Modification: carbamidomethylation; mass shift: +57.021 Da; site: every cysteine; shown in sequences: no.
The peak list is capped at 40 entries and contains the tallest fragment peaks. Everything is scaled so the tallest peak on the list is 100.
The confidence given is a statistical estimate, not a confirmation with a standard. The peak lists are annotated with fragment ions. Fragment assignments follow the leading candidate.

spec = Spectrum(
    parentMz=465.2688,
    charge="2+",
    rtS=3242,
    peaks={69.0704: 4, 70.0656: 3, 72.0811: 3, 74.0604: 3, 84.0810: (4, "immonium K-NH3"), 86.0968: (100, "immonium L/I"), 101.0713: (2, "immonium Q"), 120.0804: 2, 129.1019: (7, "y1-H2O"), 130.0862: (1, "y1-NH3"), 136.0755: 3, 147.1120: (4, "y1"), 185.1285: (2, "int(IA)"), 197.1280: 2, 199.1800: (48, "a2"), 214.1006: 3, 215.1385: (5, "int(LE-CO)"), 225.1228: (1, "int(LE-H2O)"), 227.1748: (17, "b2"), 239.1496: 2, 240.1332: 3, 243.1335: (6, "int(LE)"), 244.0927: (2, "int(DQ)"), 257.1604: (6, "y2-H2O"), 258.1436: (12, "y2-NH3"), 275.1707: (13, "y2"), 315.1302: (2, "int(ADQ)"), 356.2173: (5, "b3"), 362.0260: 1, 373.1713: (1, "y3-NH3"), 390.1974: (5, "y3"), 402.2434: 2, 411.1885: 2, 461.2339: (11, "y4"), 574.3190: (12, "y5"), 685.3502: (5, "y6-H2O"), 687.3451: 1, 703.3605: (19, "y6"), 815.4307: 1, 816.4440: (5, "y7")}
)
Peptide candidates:
1. ILEIADQK: 0.99
Molecular formula: C41H72N10O14 | Monoisotopic mass: 928.5229 Da | Explained intensity: 90% | Bonds covered: 7 of 7 | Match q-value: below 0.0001 | Protein: Cytidylate kinase (cmk, A0ABM5LY80) | Observed mass: 928.523 Da | Order not shown by the fragments: none

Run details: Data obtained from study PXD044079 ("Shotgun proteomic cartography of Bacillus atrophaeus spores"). Organism of origin: Bacillus atrophaeus ATCC 9372. Conditions of this sample: strain: ATCC 9372; material: spores; extract: SDS-PAGE single band, trypsin digest. Protease for the digest: trypsin. Recorded on Q Exactive HF.